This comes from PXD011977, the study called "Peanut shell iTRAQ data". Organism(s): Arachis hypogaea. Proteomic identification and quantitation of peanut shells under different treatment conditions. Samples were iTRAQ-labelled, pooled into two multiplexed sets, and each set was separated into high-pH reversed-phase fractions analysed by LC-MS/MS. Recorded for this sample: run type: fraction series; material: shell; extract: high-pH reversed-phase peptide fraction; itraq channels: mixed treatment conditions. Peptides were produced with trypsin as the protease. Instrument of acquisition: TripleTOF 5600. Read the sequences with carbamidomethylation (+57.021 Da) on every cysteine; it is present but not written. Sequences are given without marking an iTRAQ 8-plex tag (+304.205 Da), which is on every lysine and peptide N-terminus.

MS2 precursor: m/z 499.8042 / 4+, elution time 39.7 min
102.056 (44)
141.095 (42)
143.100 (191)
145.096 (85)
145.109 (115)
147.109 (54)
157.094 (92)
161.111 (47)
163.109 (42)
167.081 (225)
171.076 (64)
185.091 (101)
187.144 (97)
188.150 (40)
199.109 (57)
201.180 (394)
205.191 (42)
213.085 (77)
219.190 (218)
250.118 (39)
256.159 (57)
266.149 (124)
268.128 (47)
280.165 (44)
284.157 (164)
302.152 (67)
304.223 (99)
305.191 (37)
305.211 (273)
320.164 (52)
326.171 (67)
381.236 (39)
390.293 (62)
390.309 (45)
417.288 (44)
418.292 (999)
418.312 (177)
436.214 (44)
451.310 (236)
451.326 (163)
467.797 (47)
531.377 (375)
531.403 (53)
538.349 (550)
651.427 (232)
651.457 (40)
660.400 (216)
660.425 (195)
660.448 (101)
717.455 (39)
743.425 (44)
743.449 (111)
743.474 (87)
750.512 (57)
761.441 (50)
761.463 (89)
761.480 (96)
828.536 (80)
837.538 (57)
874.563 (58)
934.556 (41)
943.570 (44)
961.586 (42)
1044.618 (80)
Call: LIETLSTPSVLSK (99%)
PTMs: only the fixed ones
Formula: C76[13C]14H158N20[15N]2O27
Monoisotopic mass: 1995.2077 Da
Precursor error: -10.0 ppm
Intensity explained: 58%
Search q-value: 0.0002
Precursor neutral mass: 1995.188 Da
Residues the ladder does not order: none
Matched peaks:
  102.056 E immonium
  157.094 int(PS-CO)
  167.081 int(PS-H2O)
  185.091 int(PS)
  199.109 int(TP)
  266.149 int(PSV-H2O)
  284.157 int(PSV)
  305.211 intact tag
  390.309 a1
  418.292 b1
  451.326 y1
  467.797 y6++
  531.377 b2
  538.349 y2
  651.427 y3
  660.400 y10-NH3++
  660.425 b3
  743.449 b4-H2O
  750.512 y4
  761.463 b4
  837.538 y5
  874.563 b5
  934.556 y6
  943.570 b6-H2O
  961.586 b6
  1044.618 b7-H2O